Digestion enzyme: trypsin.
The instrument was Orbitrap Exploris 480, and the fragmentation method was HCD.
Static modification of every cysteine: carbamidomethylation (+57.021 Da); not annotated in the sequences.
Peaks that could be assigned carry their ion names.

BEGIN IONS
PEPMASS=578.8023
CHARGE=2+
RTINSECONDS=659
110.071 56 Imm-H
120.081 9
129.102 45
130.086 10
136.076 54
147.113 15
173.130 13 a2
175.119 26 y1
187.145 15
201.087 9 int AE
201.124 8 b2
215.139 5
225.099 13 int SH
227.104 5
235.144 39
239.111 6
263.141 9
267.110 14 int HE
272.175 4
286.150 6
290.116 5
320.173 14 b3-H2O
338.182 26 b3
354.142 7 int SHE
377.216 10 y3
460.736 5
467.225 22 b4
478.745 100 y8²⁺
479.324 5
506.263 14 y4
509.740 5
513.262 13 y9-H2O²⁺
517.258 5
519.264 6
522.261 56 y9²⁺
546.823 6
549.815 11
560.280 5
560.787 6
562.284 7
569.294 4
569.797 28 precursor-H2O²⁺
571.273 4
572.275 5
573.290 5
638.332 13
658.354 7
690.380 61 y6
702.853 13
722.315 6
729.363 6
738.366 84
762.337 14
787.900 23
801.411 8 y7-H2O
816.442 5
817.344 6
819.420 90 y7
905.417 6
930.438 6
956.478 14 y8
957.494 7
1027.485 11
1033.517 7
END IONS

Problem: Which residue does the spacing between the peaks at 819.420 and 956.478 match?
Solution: The gap equals 137.058 and corresponds to histidine (H), which has a residue mass of 137.059.

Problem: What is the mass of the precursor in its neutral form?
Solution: 1155.590 Da, calculated as (m/z − 1.00728) × 2.

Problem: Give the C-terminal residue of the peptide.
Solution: Arginine (R)

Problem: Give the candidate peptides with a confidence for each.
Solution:
* LSHELAETTR (near certain, 99%)

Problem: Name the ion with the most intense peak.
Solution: Peak m/z 478.745 -> y8²⁺: the last 8 residues (HELAETTR), charge 2+.